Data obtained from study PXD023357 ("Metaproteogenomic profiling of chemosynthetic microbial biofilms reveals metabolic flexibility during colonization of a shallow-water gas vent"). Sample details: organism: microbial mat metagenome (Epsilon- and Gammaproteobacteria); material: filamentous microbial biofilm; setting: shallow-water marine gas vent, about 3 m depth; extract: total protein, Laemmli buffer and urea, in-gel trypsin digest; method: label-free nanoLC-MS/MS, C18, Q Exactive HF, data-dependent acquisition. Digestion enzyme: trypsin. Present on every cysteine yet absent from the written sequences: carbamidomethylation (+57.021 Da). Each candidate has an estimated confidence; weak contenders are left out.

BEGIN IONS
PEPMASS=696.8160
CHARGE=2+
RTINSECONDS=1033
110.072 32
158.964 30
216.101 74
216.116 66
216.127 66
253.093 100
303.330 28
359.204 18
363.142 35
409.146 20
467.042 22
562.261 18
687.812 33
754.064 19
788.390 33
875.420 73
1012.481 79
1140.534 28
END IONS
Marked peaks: {"y3": 359.204, "y7": 788.390, "y8": 875.420, "y9": 1012.481, "y10": 1140.534, "b2": 253.093, "y10-17(2+)": 562.261, "b3-18": 363.142, "precursor-18(2+)": 687.812, "imm(H)": 110.072}
Top hit: HDQHSEATQPSR
Confidence in the match: 0.90
Modified residues: none | Chemical formula: C55H85N21O22 | Monoisotopic mass: 1391.6178 Da | Precursor error: -0.3 ppm | Explained intensity: 58% | Backbone bonds with an ion: 5 of 11 | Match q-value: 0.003 | Stretches of unproven order: H1-D2, E6-Q9, P10-R12